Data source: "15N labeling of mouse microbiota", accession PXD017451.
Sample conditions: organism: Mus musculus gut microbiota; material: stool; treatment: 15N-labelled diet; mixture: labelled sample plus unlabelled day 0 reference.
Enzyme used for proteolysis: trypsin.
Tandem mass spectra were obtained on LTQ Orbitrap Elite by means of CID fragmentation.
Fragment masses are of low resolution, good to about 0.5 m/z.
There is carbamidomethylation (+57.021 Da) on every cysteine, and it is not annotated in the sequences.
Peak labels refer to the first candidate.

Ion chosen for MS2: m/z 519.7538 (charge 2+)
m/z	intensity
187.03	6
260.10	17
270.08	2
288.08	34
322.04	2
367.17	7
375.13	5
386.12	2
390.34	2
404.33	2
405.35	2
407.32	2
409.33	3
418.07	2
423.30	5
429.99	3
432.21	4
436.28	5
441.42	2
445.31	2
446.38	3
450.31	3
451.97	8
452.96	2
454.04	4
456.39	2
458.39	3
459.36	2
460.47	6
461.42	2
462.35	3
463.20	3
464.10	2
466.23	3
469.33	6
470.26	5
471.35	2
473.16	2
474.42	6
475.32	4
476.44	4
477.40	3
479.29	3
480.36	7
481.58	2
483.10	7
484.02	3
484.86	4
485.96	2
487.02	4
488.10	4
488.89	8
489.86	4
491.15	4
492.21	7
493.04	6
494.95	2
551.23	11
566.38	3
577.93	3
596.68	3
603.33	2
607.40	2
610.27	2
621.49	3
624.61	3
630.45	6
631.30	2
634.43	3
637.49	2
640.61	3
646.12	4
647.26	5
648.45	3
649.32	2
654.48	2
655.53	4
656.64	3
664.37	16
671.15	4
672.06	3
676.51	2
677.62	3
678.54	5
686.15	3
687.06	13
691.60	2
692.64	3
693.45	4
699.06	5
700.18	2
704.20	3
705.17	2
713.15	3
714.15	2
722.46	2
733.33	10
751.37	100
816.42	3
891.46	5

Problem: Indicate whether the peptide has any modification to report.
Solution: None.

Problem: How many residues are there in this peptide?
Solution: Residue count: 8.

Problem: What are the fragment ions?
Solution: {"260.10": "a2", "270.08": "b2-H2O", "288.08": "b2", "375.13": "b3", "436.28": "y3", "551.23": "y4", "603.33": "b5", "647.26": "y5-NH3", "648.45": "y5-NH3 M+1", "664.37": "y5", "733.33": "y6-H2O", "751.37": "y6"}

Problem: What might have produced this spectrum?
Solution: TWSLDNFR
Match probability: 0.99

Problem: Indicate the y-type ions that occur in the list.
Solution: y3, y4, y5 and y6.

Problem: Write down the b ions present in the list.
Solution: b2, b3 and b5.